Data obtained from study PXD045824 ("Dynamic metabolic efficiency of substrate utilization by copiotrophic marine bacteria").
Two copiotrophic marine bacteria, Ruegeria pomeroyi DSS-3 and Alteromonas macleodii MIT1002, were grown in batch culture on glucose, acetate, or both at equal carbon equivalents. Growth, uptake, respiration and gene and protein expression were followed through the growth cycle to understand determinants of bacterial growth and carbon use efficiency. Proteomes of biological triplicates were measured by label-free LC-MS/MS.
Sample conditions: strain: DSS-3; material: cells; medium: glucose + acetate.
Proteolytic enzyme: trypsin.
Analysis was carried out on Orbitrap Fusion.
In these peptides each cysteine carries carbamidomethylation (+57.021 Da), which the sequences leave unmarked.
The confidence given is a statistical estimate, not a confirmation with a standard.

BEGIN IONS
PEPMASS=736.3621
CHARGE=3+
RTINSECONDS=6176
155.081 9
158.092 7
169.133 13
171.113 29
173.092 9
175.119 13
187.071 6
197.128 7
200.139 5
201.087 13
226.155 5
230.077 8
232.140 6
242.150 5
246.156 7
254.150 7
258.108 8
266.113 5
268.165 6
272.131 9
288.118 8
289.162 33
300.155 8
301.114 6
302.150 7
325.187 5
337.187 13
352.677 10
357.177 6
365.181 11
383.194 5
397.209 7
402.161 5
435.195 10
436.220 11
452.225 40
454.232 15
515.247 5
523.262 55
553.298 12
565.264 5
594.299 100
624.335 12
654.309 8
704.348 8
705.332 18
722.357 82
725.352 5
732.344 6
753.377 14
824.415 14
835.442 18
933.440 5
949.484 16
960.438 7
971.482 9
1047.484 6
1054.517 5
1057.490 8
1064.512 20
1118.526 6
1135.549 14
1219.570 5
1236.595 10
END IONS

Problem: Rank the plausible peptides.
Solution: VAEGPVAEAFTADNLQAAYGGR, probability 99%

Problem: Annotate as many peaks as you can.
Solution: 155.081 is int. GP; 158.092 is y1-NH3; 169.133 is int. PV-CO; 171.113 is b2; 173.092 is int. TA; 175.119 is y1; 187.071 is int. EG; 197.128 is int. PV; 201.087 is int. AE; 230.077 is int. DN; 232.140 is y2; 242.150 is int. LQ; 254.150 is int. GPV; 258.108 is int. AEG; 268.165 is int. PVA; 288.118 is int. TAD; 289.162 is y3; 300.155 is b3; 301.114 is int. ADN; 325.187 is int. GPVA; 357.177 is b4; 383.194 is int. EGPV; 397.209 is int. PVAE; 402.161 is int. TADN; 435.195 is y4-NH3; 436.220 is b5-H2O; 452.225 is y4; 454.232 is b5; 523.262 is y5; 553.298 is b6; 594.299 is y6; 624.335 is b7; 705.332 is y7-NH3; 722.357 is y7; 753.377 is b8; 824.415 is b9; 835.442 is y8; 949.484 is y9; 971.482 is b10; 1047.484 is y10-NH3; 1064.512 is y10; 1118.526 is y11-NH3; 1135.549 is y11; 1219.570 is y12-NH3; 1236.595 is y12

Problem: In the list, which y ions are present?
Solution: y1, y2, y3, y4, y5, y6, y7, y8, y9, y10, y11 and y12.

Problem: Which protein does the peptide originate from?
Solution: Manganese ABC transporter, ATP-binding protein (sitB, Q5LN47, Ruegeria pomeroyi), residues 232 to 253.